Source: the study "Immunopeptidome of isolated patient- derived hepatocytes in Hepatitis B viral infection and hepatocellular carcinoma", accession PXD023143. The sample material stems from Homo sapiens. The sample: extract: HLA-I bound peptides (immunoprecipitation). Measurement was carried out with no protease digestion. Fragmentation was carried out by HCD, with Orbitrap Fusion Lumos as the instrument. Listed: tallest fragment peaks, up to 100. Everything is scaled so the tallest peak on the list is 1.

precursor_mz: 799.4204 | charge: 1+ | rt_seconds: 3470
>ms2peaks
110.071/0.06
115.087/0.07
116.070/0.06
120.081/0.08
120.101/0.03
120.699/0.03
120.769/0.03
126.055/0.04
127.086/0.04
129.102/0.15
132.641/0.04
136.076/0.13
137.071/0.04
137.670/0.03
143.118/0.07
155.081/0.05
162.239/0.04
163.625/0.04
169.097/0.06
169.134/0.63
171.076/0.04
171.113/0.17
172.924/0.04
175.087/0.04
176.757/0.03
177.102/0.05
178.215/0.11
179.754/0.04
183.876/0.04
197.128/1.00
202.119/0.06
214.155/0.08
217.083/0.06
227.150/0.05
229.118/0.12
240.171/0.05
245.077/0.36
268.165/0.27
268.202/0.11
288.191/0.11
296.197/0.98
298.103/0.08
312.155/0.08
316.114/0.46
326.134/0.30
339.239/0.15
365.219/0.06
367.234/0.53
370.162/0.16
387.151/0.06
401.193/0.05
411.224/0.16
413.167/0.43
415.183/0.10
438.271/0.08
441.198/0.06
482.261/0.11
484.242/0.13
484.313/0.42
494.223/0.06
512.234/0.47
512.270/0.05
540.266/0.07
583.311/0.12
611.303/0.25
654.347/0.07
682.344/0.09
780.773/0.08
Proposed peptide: DEAPVVAV
Assignment confidence: 99%
Mods: none; Elemental formula: C35H58N8O13; Explained intensity: 49%; Cleavages seen: 6 of 7; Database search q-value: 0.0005; Taxon: Homo sapiens; Observed mass: 798.413 Da
Fragment annotation:
- 288.191: y3
- 484.313: y5
- 245.077: b2
- 316.114: b3
- 413.167: b4
- 512.234: b5
- 611.303: b6
- 682.344: b7
- 171.113: y2-H2O
- 494.223: b5-H2O
- 217.083: a2
- 484.242: a5
- 583.311: a6
- 654.347: a7
- 268.165: APV internal
- 296.197: PVV internal
- 367.234: APVV internal